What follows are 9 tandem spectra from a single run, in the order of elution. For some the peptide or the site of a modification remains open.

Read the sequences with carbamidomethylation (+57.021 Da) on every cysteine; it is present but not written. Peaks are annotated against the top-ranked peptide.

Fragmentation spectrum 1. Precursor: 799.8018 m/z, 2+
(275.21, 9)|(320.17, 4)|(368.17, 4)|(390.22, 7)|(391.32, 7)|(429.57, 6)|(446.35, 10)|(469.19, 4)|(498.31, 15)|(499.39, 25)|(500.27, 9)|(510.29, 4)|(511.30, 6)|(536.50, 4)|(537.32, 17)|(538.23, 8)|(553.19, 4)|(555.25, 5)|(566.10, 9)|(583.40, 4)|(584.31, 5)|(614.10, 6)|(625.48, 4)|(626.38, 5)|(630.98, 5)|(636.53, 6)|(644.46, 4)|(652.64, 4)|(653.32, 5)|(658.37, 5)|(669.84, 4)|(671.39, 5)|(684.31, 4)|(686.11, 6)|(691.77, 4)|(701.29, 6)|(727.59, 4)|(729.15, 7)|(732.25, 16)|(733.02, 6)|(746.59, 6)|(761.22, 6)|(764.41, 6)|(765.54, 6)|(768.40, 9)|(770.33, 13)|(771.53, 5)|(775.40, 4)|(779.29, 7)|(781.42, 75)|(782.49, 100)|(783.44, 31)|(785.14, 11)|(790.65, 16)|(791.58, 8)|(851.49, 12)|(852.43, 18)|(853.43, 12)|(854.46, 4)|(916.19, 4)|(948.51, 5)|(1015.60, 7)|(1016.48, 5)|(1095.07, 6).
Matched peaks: -
Leading candidate: no reliable match
Observed mass: 1597.589 Da

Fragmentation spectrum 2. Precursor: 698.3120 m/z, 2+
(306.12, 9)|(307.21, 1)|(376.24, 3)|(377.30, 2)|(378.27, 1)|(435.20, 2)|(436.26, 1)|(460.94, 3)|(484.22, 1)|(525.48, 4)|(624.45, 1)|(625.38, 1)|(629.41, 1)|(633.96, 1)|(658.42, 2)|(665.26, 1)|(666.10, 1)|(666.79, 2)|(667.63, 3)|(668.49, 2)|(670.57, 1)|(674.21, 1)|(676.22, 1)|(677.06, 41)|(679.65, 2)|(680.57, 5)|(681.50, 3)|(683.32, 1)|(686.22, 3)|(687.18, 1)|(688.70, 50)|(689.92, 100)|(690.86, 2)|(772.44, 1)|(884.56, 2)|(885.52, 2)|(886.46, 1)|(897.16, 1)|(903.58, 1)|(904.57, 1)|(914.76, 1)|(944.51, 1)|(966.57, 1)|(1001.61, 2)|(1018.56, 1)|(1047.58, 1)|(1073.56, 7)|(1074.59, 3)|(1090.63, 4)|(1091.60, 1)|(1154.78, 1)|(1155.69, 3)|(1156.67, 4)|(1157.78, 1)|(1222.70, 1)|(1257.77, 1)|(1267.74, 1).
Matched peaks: -
Leading candidate: unidentified
Observed mass: 1394.609 Da

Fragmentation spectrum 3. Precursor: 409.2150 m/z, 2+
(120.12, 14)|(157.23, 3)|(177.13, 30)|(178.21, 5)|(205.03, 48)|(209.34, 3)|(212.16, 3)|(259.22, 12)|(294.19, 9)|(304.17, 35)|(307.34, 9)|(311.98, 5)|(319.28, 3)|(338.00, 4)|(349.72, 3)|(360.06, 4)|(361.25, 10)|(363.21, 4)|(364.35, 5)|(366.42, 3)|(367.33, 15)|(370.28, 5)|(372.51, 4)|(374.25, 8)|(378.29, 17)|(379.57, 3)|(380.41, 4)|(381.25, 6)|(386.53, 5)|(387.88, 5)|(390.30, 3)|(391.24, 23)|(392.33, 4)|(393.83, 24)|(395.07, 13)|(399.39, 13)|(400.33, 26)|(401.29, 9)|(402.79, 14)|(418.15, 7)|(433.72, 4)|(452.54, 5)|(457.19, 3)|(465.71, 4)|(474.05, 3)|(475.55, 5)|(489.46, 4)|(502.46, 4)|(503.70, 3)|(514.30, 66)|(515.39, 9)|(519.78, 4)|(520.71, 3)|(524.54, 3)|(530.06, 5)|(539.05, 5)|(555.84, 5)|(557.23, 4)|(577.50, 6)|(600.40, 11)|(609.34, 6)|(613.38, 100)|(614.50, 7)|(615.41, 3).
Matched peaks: 294.19 y(2), 457.19 y(3), 514.30 y(4), 613.38 y(5), 307.34 y(5)++, 205.03 b(2), 304.17 b(3), 361.25 b(4), 177.13 a(2), 400.33 p-H2O++, 120.12 Imm-F, 515.39 y(4) 13C, 614.50 y(5) 13C
Leading candidate: GFVGYFK - moderate, 70%
Observed mass: 816.415 Da

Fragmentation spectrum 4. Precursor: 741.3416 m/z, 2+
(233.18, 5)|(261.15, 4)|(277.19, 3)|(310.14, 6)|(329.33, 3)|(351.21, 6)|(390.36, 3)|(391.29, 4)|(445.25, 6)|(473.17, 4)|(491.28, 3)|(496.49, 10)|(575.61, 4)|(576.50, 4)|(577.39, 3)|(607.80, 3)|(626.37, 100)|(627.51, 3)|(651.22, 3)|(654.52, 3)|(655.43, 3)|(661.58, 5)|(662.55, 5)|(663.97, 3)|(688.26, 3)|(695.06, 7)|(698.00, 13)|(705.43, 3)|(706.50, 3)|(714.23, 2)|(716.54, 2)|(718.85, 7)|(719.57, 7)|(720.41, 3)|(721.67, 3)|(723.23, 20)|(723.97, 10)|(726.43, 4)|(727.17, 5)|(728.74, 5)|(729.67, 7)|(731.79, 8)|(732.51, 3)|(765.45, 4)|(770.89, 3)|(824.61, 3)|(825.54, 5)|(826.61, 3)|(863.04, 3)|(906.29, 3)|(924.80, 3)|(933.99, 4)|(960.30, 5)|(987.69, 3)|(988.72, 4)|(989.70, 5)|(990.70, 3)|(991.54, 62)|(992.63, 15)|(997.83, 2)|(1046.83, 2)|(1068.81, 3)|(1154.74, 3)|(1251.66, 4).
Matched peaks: 651.22 y(5), 765.45 y(6), 991.54 y(8), 496.49 y(8)++, 1251.66 y(10), 626.37 y(10)++, 491.28 b(4), 310.14 b(3)-H2O, 473.17 b(4)-H2O, 992.63 y(8) 13C
Leading candidate: ETPYPENFVEEK - moderate, 70%
Observed mass: 1480.669 Da

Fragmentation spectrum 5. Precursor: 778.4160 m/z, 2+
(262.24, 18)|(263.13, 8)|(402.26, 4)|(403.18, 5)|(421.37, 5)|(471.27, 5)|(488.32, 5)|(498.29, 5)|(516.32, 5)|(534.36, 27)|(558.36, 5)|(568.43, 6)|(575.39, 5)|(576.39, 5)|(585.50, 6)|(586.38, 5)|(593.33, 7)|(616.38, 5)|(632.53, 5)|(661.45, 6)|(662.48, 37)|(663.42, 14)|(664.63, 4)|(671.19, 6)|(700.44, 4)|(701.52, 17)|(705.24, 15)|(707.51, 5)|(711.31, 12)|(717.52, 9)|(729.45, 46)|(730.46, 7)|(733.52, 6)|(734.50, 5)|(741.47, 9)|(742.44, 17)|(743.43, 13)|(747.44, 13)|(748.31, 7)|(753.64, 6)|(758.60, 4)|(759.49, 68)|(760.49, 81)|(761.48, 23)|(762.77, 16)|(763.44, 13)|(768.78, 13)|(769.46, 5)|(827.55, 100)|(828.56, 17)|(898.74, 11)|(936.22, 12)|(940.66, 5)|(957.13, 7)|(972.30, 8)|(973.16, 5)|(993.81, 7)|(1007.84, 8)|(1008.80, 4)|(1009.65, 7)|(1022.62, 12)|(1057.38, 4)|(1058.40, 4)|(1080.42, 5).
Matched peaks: 534.36 y(4), 827.55 y(7), 940.66 y(8), 729.45 b(7), 1022.62 b(10), 516.32 y(4)-H2O, 711.31 b(7)-H2O, 701.52 a(7), 828.56 y(7) 13C
Leading candidate: GGIVCEIPPVPVYR - weak, 55%
Observed mass: 1554.817 Da

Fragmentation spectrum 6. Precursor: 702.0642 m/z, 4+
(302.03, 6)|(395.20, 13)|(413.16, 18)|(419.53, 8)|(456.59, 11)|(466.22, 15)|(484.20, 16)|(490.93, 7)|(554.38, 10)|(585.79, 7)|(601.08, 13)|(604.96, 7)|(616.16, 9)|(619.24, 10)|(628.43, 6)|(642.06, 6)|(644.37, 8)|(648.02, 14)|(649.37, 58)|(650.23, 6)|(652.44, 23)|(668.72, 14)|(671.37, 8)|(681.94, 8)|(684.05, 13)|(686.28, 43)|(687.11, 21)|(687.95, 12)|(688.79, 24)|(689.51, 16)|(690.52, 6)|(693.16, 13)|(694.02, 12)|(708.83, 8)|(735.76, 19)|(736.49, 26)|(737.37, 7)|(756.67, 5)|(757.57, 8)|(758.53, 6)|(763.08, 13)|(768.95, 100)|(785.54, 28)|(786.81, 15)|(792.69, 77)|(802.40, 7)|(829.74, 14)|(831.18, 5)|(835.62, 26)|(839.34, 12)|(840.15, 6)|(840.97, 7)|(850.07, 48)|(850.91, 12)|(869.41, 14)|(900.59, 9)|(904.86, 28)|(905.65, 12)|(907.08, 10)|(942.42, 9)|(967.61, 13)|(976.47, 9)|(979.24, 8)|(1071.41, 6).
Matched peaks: -
Leading candidate: no peptide assigned
Observed mass: 2804.228 Da

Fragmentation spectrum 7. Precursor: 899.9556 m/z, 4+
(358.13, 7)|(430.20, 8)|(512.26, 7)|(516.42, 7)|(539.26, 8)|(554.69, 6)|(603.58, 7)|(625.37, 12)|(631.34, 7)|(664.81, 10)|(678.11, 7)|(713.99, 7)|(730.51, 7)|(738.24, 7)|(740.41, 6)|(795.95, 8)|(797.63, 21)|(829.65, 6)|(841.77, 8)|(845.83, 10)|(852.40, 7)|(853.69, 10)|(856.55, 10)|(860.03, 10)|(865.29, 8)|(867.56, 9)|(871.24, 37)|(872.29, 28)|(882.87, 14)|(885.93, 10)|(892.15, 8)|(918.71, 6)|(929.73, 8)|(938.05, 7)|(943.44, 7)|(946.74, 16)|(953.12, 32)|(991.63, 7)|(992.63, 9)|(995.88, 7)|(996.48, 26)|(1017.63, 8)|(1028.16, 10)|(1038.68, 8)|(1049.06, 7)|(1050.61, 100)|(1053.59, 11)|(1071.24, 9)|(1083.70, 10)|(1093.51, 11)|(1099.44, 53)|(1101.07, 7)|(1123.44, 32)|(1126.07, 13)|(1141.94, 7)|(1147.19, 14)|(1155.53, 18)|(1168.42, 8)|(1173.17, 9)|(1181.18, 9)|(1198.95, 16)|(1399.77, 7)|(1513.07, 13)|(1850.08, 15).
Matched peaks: -
Leading candidate: no peptide assigned
Observed mass: 3595.793 Da

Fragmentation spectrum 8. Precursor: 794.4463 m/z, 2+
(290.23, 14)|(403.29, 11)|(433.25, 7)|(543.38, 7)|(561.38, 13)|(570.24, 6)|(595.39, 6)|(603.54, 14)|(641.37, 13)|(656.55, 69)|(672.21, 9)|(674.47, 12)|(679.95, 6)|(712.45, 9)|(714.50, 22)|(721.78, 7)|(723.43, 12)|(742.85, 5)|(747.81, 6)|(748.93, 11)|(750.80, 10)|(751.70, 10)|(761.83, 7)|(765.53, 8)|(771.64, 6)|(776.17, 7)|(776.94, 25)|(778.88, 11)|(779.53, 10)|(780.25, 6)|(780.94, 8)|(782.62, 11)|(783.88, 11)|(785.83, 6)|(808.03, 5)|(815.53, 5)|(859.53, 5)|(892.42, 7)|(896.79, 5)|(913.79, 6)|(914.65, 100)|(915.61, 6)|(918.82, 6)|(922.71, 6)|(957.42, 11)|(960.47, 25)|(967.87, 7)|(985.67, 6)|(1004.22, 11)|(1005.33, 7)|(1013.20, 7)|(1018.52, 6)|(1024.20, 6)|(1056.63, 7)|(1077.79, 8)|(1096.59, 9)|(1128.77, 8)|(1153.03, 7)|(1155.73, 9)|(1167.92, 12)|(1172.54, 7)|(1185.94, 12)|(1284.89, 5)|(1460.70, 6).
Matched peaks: -
Leading candidate: no reliable match
Observed mass: 1586.878 Da

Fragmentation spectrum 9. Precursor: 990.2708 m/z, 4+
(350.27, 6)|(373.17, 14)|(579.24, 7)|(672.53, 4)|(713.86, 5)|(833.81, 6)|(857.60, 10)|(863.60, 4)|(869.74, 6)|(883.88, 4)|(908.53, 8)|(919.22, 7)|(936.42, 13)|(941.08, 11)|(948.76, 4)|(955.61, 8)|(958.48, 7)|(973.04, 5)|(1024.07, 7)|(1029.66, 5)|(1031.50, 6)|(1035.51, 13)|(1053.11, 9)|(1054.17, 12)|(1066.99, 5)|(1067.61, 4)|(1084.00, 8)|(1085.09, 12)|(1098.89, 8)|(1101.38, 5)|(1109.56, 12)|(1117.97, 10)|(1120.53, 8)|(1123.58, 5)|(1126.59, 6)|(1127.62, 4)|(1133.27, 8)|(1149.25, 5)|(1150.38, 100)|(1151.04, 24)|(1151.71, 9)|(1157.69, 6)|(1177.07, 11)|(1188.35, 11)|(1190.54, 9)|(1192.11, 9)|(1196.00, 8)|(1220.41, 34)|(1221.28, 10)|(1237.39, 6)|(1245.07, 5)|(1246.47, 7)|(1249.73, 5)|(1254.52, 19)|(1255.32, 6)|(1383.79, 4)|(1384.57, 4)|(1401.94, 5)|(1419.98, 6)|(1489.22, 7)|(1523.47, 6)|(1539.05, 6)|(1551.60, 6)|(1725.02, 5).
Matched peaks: 373.17 y(3), 672.53 y(6), 857.60 y(8), 1053.11 y(19)++, 1249.73 y(22)++, 1523.47 y(27)++, 1084.00 y(29)+++, 1117.97 y(30)+++, 1150.38 y(31)+++, 1123.58 b(11), 1254.52 b(23)++, 1196.00 b(33)+++ or b(22)-NH3++, 1220.41 y(11) or y(33)+++
Leading candidate: QATPLPTFGPLLHSFFVGYFADTETLLHNASIVPEK - strong, 90%
Modifications: none | Molecular formula: C187H277N43O52 | Explained intensity: 38% | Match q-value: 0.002 | From protein: Uncharacterized protein (Tb03.48K5.770, Q582N7) | Observed mass: 3957.054 Da

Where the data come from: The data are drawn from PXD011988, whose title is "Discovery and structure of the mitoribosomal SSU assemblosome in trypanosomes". The analysed material came from Trypanosoma brucei brucei TREU927. Affinity-purified small subunit assembly intermediate of the Trypanosoma brucei mitochondrial ribosome was analysed by LC-MS/MS to inventory mitoribosomal proteins and maturation factors. The inventory supported a cryo-EM structure. No comparison groups are designed. Sample details: strain: TREU927; material: affinity-purified mitoribosomal small subunit assembly intermediate. Digested with trypsin. Tandem mass spectra were obtained on LTQ Orbitrap Elite. Fragment m/z values are accurate only to about 0.5.